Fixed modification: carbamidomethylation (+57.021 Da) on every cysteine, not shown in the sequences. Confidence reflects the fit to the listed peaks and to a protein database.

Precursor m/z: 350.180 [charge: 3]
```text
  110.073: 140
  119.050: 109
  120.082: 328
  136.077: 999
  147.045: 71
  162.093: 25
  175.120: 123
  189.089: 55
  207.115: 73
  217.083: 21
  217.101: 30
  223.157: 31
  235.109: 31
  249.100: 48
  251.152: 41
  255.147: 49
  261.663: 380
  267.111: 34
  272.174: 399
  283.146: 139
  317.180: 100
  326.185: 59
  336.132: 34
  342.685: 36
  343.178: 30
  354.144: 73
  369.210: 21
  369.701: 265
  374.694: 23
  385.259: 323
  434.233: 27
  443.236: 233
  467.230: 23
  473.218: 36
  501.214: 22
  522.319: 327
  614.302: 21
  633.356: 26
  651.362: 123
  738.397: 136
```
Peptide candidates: {"YFSQ[Deamidated]HLPR": "99%"}
Backbone bonds with an ion: 7 of 7
Taxon: Homo sapiens
Neutral mass: 1047.518 Da
Fragment assignments: 136.08: immonium Y | 272.17: y2 | 261.66: y4(2+) | 120.08: immonium F | 522.32: y4 | 385.26: y3 | 369.70: y6(2+) | 443.24: y7(2+) | 110.07: immonium H | 283.15: a2 | 738.40: y6 | 651.36: y5 | 175.12: y1 | 207.12: internal FS-CO | 354.14: internal SQ[Deamidated]H | 326.19: y5(2+) | 189.09: internal SQ[Deamidated]-CO | 255.15: y2-NH3 | 251.15: internal HL | 267.11: internal Q[Deamidated]H | 336.13: internal SQ[Deamidated]H-H2O | 235.11: internal FS | 223.16: internal HL-CO | 434.23: y7-H2O(2+) | 467.23: internal SQ[Deamidated]HL | 501.21: internal FSQ[Deamidated]H | 217.08: internal SQ[Deamidated]

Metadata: Sample origin: Homo sapiens. The proteins were cleaved with trypsin. Fragmentation used: HCD.